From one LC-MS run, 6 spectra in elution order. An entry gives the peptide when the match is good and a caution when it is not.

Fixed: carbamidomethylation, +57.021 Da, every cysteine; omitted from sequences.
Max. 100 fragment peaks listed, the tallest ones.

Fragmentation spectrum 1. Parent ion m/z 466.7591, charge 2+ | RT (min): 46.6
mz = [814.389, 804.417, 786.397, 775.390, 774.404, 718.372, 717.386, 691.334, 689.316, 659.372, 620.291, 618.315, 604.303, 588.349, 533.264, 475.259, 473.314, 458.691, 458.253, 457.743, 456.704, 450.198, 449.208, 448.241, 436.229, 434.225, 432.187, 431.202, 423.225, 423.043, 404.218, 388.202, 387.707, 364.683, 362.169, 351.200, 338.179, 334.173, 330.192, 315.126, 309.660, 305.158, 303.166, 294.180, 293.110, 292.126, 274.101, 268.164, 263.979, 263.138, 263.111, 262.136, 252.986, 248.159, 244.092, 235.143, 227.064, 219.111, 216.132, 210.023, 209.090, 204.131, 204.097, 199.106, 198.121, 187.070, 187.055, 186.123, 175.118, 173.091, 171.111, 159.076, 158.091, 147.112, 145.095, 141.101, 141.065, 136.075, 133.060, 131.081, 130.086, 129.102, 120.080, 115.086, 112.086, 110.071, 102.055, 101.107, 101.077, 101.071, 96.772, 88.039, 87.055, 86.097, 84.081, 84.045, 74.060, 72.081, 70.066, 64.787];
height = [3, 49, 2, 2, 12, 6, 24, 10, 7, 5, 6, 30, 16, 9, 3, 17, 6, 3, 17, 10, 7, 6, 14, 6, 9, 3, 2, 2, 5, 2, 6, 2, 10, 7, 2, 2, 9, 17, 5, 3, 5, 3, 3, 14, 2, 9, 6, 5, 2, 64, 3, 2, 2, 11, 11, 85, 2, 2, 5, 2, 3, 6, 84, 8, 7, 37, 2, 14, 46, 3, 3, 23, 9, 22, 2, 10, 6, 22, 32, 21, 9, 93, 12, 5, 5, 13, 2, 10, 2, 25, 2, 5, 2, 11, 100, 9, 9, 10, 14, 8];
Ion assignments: [(175.118, "y1 +R"), (404.218, "y3 +TQ"), (475.259, "y4 +A"), (604.303, "y5 +E"), (717.386, "y6 +L"), (804.417, "y7 +S"), (216.132, "b2 +KS"), (458.253, "b4 +LE"), (158.091, "y1-17"), (786.397, "y7-18"), (198.121, "b2-18"), (199.106, "b2-17"), (101.107, "a1"), (74.060, "imm(T)"), (84.045, "imm(E-18)"), (84.081, "imm(K-17)"), (86.097, "imm(L/I)"), (101.071, "imm(Q)"), (102.055, "imm(E)"), (112.086, "imm(R-17)")]
Sequence: KSLEATQR (0.95)
Modifications: none | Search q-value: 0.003

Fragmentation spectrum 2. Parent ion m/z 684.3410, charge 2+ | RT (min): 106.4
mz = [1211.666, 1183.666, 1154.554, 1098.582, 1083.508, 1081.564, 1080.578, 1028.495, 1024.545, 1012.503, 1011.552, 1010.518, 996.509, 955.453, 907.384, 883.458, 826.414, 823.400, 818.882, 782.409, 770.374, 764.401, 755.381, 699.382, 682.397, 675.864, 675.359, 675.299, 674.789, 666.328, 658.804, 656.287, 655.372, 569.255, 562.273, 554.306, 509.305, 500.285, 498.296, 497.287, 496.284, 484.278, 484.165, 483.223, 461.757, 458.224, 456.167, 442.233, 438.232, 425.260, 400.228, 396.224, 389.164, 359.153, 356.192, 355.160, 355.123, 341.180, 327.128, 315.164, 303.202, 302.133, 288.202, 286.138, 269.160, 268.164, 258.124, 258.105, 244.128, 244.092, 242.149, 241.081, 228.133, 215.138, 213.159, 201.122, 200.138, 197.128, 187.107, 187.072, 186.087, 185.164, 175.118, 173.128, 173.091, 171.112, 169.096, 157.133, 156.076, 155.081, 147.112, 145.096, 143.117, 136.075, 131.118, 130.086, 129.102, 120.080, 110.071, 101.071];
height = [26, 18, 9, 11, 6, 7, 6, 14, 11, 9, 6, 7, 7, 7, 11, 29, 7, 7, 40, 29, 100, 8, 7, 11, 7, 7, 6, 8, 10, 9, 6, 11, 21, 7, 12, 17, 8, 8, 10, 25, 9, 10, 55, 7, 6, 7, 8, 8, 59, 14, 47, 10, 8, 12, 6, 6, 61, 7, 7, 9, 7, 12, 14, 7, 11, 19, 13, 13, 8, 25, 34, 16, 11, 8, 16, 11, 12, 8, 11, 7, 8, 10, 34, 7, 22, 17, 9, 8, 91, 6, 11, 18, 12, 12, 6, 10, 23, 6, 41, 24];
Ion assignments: none
Sequence: no peptide assigned

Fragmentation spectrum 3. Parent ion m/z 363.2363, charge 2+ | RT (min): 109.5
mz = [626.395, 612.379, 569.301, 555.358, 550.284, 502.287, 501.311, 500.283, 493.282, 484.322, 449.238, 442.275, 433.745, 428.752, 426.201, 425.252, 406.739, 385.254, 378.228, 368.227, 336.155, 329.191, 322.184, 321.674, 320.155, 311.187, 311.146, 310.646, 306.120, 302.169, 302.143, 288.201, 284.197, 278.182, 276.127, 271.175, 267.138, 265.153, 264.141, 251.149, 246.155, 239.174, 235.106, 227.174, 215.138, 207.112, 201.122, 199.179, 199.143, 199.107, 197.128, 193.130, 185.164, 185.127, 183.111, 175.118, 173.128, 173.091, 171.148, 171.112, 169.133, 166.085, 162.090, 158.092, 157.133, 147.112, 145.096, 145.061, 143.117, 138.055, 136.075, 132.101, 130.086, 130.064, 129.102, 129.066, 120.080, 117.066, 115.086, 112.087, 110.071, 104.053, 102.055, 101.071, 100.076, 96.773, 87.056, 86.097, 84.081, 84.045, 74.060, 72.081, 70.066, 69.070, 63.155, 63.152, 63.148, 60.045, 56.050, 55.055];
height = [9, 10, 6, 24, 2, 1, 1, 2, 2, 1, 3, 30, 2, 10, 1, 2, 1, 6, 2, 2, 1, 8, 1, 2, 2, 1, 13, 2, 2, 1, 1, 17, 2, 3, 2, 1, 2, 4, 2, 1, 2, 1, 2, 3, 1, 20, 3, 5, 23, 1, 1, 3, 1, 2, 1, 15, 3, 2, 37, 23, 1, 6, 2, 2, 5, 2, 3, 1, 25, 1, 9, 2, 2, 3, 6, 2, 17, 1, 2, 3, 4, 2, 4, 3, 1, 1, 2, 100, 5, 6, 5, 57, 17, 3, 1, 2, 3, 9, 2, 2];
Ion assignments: [(175.118, "y1 +R"), (288.201, "y2 +L"), (385.254, "y3 +P"), (442.275, "y4 +G"), (555.358, "y5 +I"), (278.182, "y5^2"), (626.395, "y6 +A"), (171.112, "b2 +VA"), (284.197, "b3 +I"), (158.092, "y1-17"), (271.175, "y2-17"), (368.227, "y3-17"), (425.252, "y4-17"), (143.117, "a2"), (157.133, "AI-28 internal"), (185.127, "AI internal"), (70.066, "imm(P)"), (72.081, "imm(V)"), (86.097, "imm(L/I)"), (112.087, "imm(R-17)")]
Sequence: VAIGPLR (0.90)
Modifications: none | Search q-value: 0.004

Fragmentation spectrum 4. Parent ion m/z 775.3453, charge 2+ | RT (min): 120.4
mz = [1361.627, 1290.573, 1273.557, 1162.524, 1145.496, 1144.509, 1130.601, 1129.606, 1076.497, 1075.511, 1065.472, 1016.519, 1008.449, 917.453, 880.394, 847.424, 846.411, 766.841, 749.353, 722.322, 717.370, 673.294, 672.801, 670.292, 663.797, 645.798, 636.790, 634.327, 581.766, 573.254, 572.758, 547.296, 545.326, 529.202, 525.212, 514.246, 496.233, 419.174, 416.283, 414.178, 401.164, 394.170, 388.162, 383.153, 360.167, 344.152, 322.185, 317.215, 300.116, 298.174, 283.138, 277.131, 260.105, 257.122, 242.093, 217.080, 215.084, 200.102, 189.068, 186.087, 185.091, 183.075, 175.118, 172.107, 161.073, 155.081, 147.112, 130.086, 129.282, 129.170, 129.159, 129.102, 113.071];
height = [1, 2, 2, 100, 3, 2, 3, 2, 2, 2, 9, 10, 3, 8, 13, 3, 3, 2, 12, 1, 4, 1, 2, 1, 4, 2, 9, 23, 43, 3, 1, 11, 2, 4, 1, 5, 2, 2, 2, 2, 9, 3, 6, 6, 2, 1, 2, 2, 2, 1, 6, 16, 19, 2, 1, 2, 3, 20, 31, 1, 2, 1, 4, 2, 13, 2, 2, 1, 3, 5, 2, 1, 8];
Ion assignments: none
Sequence: unassigned

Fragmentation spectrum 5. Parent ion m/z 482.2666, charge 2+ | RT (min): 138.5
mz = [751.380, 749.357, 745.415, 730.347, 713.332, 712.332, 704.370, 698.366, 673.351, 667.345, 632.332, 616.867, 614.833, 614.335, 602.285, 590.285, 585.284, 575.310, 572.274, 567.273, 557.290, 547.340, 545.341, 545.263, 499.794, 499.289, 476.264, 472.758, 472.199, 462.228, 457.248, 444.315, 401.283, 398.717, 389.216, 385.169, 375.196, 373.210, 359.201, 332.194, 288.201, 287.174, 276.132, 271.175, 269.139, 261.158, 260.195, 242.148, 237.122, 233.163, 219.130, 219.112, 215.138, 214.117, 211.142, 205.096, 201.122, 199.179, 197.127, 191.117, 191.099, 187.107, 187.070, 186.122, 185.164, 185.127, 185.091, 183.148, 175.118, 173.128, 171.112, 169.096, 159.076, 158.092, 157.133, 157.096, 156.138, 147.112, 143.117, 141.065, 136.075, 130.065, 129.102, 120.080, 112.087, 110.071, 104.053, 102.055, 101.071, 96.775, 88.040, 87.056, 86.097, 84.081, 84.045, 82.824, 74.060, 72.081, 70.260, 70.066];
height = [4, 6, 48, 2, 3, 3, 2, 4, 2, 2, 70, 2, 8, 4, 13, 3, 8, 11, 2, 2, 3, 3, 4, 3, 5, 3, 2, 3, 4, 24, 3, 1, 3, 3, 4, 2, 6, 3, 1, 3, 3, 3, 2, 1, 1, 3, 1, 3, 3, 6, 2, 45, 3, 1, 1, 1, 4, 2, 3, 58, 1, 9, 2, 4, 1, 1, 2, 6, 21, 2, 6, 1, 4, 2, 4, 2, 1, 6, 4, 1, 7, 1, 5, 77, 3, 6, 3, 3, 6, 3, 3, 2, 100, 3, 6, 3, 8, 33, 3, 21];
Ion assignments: [(175.118, "y1 +R"), (375.196, "y3 +AE"), (462.228, "y4 +S"), (575.310, "y5 +L"), (632.332, "y6 +G"), (745.415, "y7 +L"), (373.210, "y7^2"), (219.112, "b2 +AF"), (332.194, "b3 +L"), (389.216, "b4 +G"), (158.092, "y1-17"), (191.117, "a2"), (141.065, "SA-18 internal"), (143.117, "LG-28 internal"), (159.076, "SA internal"), (171.112, "LG internal"), (173.128, "LS-28 internal"), (201.122, "LS internal"), (233.163, "FL-28 internal"), (261.158, "FL internal"), (84.045, "imm(E-18)"), (86.097, "imm(L/I)"), (102.055, "imm(E)"), (112.087, "imm(R-17)"), (120.080, "imm(F)")]
Sequence: AFLGLSAER (0.85); alternatively none of these (0.15)
Modifications: none | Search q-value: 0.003

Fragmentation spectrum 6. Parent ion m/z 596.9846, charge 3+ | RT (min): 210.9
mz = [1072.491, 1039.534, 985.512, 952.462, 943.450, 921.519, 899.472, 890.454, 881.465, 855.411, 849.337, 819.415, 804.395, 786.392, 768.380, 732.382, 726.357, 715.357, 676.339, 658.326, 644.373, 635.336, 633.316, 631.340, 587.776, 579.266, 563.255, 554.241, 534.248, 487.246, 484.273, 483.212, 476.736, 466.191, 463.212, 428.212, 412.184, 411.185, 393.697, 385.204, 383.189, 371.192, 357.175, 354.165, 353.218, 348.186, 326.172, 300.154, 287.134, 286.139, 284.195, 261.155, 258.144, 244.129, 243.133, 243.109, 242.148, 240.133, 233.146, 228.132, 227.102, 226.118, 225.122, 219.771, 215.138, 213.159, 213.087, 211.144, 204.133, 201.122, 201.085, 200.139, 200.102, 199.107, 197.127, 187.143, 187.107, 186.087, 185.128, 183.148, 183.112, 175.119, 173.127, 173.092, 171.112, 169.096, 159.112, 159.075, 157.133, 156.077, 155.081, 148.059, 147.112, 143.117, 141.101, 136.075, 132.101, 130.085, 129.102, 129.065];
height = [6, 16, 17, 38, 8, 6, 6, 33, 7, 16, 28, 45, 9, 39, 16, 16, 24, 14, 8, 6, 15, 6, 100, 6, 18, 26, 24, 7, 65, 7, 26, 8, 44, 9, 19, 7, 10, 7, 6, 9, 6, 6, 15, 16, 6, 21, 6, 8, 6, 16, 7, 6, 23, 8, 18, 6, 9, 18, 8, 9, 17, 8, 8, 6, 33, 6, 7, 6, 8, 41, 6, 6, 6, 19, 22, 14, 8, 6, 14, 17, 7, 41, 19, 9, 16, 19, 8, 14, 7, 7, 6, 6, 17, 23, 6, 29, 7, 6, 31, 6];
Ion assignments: none
Sequence: unassigned

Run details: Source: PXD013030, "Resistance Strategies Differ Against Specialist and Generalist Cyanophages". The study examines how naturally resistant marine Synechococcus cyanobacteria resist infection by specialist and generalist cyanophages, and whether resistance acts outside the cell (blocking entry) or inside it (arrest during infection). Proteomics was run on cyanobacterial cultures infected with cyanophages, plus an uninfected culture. Conditions of this sample: organism: Synechococcus; treatment: cyanophage infection. The peptides come from proteins digested with trypsin. The peptide ions were fragmented by HCD; the mass spectrometer was Q Exactive.